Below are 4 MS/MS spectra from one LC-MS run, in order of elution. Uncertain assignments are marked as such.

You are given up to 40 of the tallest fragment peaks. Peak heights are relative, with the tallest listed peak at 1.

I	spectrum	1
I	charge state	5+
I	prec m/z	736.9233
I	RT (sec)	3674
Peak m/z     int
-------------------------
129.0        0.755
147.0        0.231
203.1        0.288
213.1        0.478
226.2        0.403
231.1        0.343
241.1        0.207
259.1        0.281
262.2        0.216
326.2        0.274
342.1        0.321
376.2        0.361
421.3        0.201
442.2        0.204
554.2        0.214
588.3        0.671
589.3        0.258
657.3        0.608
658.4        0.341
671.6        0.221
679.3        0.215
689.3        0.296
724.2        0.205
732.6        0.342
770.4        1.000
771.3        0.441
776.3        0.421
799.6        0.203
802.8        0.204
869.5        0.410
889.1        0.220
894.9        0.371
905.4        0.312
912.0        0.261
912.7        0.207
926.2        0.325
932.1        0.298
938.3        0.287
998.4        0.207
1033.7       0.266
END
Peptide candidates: {"SDNKPDIVEEETEENKEDDSNNDKESTPDNDK via the M+1 peak": "98%"}
What each peak is: 147.0 = y1, 262.2 = y2, 376.2 = y3, 588.3 = y5, 689.3 = y6, 776.3 = y7, 905.4 = y8, 912.0 = y16²⁺, 894.9 = y23³⁺, 203.1 = b2, 657.3 = b6, 770.4 = b7, 869.5 = b8, 998.4 = b9, 679.3 = b12²⁺, 129.0 = y1-H2O, 589.3 = y5 isotope, 658.4 = b6 isotope, 771.3 = b7 isotope

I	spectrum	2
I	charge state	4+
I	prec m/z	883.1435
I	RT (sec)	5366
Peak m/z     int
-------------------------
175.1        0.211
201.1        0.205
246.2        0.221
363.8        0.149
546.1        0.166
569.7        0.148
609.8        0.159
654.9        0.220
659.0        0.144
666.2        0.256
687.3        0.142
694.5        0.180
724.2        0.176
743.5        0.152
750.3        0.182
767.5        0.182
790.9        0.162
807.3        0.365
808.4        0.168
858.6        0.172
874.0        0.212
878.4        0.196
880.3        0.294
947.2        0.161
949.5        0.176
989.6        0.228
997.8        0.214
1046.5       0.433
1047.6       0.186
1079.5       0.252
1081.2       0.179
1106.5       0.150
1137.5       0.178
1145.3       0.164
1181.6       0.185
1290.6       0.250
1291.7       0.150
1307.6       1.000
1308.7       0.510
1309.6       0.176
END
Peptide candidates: {"HYEEAHISTS(+79.97)PNTTNMSQIPMNSAGNTSSSVR via the M+1 peak": "40%", "HYEEAHIS(+79.97)TSPNTTNMSQIPMNSAGNTSSSVR via the M+1 peak": "15%", "HYEEAHISTSPNTTNMS(+79.97)QIPMNSAGNTSSSVR via the M+1 peak": "10%", "HYEEAHIST(+79.97)SPNTTNMSQIPMNSAGNTSSSVR via the M+1 peak": "10%", "anything else": "25%"}
Localization is not certain.
What each peak is under the best match: 175.1 = y1, 750.3 = y7, 807.3 = y8, 878.4 = y9, 1079.5 = y11, 1307.6 = y13, 880.3 = b7, 724.2 = b12²⁺, 947.2 = b16²⁺, 1290.6 = y13-NH3, 1137.5 = b10-H3PO4, 569.7 = b10-H3PO4²⁺, 858.6 = p-H3PO4⁴⁺, 808.4 = y8 isotope, 1291.7 = y13-NH3 isotope, 1308.7 = y13 isotope

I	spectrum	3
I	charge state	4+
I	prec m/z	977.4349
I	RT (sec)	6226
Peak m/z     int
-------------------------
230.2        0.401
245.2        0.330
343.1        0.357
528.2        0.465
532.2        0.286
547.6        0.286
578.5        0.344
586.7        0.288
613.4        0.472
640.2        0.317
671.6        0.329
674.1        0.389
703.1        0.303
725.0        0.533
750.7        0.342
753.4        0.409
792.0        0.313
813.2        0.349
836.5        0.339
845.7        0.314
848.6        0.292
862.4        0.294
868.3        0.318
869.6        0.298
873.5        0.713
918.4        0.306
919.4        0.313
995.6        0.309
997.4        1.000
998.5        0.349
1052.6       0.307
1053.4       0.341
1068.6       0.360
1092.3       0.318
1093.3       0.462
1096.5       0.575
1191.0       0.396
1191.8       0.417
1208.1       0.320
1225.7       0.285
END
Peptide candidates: {"RADQGPQDEVEATQM(+15.99)NDLTS(+79.97)AIS(+79.97)PSSRQAQELEK via the M+1 peak": "20%", "RADQGPQDEVEATQM(+15.99)NDLT(+79.97)SAIS(+79.97)PSSRQAQELEK via the M+1 peak": "15%", "RADQGPQDEVEATQM(+15.99)NDLTSAIS(+79.97)PSS(+79.97)RQAQELEK via the M+1 peak": "5%", "RADQGPQDEVEATQM(+15.99)NDLTS(+79.97)AISPS(+79.97)SRQAQELEK via the M+1 peak": "5%", "anything else": "55%"}
Localization is not certain.
What each peak is under the best match: 1191.0 = y20²⁺, 343.1 = b3, 528.2 = b5, 753.4 = b7, 868.3 = b8, 997.4 = b9, 1096.5 = b10, 613.4 = b11²⁺, 1068.6 = y19-H3PO4²⁺, 998.5 = b9 isotope

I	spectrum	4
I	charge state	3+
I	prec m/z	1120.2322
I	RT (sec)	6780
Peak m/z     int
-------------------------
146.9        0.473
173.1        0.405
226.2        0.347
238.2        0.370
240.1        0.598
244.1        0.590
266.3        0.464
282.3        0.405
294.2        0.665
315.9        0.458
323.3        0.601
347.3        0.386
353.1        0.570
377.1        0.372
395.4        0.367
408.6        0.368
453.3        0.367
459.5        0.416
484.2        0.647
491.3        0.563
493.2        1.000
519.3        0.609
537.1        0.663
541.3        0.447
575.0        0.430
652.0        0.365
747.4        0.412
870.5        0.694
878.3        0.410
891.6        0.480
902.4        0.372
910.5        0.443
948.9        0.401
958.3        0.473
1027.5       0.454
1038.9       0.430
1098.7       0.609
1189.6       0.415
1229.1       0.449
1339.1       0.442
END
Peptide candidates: {"ATT(+79.97)PIAPGVESASQSISSTPTPVSTDTPLHTVK via the M+1 peak": "20%", "ATTPIAPGVESASQSISSTPT(+79.97)PVSTDTPLHTVK via the M+1 peak": "15%", "ATTPIAPGVESASQSISST(+79.97)PTPVSTDTPLHTVK via the M+1 peak": "10%", "anything else": "55%"}
Localization is not certain.
What each peak is under the best match: 146.9 = y1, 347.3 = y3, 484.2 = y4, 910.5 = y8, 1098.7 = y10, 173.1 = b2, 353.1 = b4-H3PO4

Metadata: organism=Saccharomyces cerevisiae. The study examines how the TORC1 regulators Ait1, Gcn2 and SEAC/GATOR tune TORC1 signalling in budding yeast as cells shift from glutamine to proline medium and then to complete nitrogen starvation. Phosphoproteomics, with total protein measured from the enrichment flow-through, is compared across mutant strains and nitrogen conditions. The digestion used trypsin. Instrument used: Orbitrap Fusion Lumos. Expect fragment mass errors of up to 0.5 m/z.